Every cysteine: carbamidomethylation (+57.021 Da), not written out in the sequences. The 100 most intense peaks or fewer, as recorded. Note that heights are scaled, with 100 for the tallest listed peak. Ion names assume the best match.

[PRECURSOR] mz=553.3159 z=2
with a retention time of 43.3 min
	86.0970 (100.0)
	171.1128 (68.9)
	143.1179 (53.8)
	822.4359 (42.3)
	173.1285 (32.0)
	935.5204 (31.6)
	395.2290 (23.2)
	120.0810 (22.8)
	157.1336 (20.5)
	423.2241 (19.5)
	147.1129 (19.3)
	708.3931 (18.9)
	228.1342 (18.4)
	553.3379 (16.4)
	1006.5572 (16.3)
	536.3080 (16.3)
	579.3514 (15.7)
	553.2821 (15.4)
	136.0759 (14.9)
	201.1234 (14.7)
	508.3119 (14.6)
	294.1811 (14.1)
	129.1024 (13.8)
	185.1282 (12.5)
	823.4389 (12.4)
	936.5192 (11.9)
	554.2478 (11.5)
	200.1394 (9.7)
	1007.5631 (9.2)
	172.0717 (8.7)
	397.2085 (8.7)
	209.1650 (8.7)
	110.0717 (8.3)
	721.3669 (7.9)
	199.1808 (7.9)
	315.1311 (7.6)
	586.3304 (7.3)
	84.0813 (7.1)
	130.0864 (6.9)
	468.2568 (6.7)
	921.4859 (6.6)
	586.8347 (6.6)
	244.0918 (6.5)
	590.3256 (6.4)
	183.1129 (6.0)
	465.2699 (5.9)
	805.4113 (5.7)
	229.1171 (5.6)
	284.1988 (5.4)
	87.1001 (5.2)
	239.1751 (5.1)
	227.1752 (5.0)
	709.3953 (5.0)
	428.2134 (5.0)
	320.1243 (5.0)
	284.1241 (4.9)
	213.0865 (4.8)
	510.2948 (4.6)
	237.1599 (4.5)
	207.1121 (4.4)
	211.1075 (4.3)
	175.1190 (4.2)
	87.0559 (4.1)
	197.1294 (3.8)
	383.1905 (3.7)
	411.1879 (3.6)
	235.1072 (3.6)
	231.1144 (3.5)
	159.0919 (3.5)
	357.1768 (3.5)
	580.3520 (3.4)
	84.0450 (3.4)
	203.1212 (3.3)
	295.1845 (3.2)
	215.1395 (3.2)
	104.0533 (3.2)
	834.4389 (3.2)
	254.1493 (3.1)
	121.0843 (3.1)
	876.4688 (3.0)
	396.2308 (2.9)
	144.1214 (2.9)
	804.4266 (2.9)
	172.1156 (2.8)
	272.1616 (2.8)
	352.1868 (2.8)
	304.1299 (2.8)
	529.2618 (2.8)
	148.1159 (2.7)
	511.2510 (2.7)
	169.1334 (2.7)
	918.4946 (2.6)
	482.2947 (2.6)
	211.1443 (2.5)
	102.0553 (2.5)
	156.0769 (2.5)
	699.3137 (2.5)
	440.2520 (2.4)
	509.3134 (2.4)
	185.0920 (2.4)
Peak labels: 147.1129: y1 +K | 294.1811: y2 +F | 395.2290: y3 +T | 508.3119: y4 +L | 579.3514: y5 +A | 708.3931: y6 +E | 822.4359: y7 +N | 935.5204: y8 +L | 1006.5572: y9 +A | 171.1128: b2 +VA | 284.1988: b3 +L | 129.1024: y1-18 | 130.0864: y1-17 | 804.4266: y7-18 | 805.4113: y7-17 | 918.4946: y8-17 | 143.1179: a2 | 197.1294: int(LT-18) | 200.1394: int(LN-28) | 215.1395: int(LT) | 228.1342: int(LN) | 244.0918: int(NE) | 315.1311: int(NEA) | 357.1768: int(LNE) | 428.2134: int(ALNE) | 84.0450: immonium E-18 | 84.0813: immonium K-17 | 86.0970: immonium L/I | 87.0559: immonium N | 102.0553: immonium E | 120.0810: immonium F | 87.1001: immonium L/I 13C | 121.0843: immonium F 13C | 144.1214: a2 13C | 148.1159: y1 13C | 172.1156: b2 13C | 295.1845: y2 13C | 396.2308: y3 13C | 509.3134: y4 13C | 580.3520: y5 13C | 709.3953: y6 13C | 823.4389: y7 13C | 936.5192: y8 13C | 1007.5631: y9 13C
Best match: VALNEALTFK
Certainty: confident
Modifications: none | Error: -0.6 ppm | Explained intensity: 62% | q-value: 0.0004 | From protein: Signal recognition particle subunit SRP72 (PSYICH_LOCUS4512, A0A9P0CRX6) | Organism: Psylliodes chrysocephalus | Measured neutral mass: 1104.617 Da | Residues whose order the peaks leave open: none
Likely also present: ALSLMSLSQR/2 at m/z 553.31, with 175.1190: y1 | 185.1282: b2 | 272.1616: b3 | 590.3256: y5 | 721.3669: y6 | 921.4859: y8

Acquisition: The sample was taken from Psylliodes chrysocephalus. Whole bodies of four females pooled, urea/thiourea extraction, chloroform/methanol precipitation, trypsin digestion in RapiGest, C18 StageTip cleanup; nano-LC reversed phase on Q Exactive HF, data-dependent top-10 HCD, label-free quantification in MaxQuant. Sample conditions: material: whole body, adult females (pool of 4). Protease: trypsin. Fragmentation method: HCD.